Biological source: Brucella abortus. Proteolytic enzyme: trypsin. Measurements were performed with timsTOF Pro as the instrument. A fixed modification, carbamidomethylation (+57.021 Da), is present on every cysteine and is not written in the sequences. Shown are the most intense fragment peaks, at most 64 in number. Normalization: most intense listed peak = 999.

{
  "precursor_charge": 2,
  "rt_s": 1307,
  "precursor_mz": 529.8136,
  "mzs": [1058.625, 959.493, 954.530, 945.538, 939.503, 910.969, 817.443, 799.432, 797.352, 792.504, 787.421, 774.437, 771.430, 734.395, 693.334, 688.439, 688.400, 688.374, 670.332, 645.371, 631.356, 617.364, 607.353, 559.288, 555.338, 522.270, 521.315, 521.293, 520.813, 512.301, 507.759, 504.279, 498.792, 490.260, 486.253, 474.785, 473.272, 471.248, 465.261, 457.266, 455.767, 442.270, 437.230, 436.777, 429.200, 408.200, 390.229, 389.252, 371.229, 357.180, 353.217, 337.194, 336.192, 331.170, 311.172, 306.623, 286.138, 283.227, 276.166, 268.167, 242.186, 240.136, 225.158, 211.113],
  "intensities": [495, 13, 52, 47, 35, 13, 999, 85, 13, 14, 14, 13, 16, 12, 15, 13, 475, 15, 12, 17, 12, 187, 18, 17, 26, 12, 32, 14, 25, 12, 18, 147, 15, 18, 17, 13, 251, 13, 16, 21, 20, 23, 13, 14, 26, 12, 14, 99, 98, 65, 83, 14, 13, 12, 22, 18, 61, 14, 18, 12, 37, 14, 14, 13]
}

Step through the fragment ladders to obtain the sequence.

Precursor m/z 529.8136 at 2+ works out to 1057.613 Da neutral mass.

Starting from water plus a proton (19.018), the y series reads from the C-terminus:
y2 276.166: +257.148 = a gap (could be E + K, or R + T, in either order)
y3 389.252: +113.086 = L/I
y4 504.279: +115.027 = D
y5 617.364: +113.085 = L/I
y6 688.400: +71.036 = A
y7 817.443: +129.043 = E
y8 945.538: +128.095 = K
Step from the last y ion to MH+: 113.08 = L/I

The b ions, taken from the N-terminus, build up from a proton (1.007):
b2 242.186: +241.179 = a gap (could be K + L/I, in either order)
b3 371.229: +129.043 = E
b4 442.270: +71.041 = A

Partial sequence: LKEALDL[257.148]. L = Leu or Ile.

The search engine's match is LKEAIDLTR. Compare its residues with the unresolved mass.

- TR: calculated 257.149, observed 257.148
Peptide mass: 1057.613 Da (calculated).

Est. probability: 99%
Fragment annotation: 817.44: y7, 1058.63: p, 688.40: y6, 473.27: y8 2+, 617.36: y5, 504.28: y4, 389.25: y3, 371.23: b3, 799.43: y7-H2O, 353.22: b3-H2O, 945.54: y8, 242.19: b2, 521.32: p-H2O 2+ iso1, 429.20: internal EAID, 520.81: p-H2O 2+, 442.27: b4, 276.17: y2, 225.16: b2-NH3, 336.19: y6-NH3 2+